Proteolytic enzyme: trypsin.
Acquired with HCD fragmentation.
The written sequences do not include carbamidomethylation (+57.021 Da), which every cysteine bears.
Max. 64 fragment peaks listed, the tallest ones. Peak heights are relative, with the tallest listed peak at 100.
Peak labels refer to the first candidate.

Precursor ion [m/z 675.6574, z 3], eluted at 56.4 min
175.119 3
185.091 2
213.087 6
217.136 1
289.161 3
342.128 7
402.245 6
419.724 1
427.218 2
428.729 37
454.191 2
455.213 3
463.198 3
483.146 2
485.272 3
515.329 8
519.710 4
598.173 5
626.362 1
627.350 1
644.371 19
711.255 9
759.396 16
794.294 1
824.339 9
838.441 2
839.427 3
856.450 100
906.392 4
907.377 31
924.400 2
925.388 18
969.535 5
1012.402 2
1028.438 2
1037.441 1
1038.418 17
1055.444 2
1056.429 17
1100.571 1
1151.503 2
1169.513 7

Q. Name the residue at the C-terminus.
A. Residue: arginine (R).

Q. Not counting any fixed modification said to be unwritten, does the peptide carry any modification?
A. Yes. Modification entry: deamidation on N1.

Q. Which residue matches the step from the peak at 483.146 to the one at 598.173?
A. Gap of 115.027 observed, consistent with residue mass 115.027 for aspartate (D).

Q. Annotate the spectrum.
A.
856.450  y7
428.729  y7++
907.377  b8-H2O
644.371  y5
925.388  b8
1038.418  b9-H2O
1056.429  b9
759.396  y6
711.255  b6
824.339  b7
515.329  y4
1169.513  b10
342.128  internal PDE
402.245  y3
213.087  internal PD
598.173  b5
969.535  y8
519.710  b9-H2O++
175.119  y1
455.213  internal LPDE
289.161  y2
485.272  y8++
839.427  y7-NH3
463.198  b8++
454.191  b8-H2O++
185.091  internal PD-CO
838.441  y7-H2O
483.146  b4
1151.503  b10-H2O
1028.438  a9
419.724  y7-H2O++
626.362  y5-H2O
627.350  y5-NH3
1100.571  y9

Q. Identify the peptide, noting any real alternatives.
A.
#1 N[Deamidated]DDHDLLTMLPDEILNR | confident

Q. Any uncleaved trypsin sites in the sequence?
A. No missed cleavages.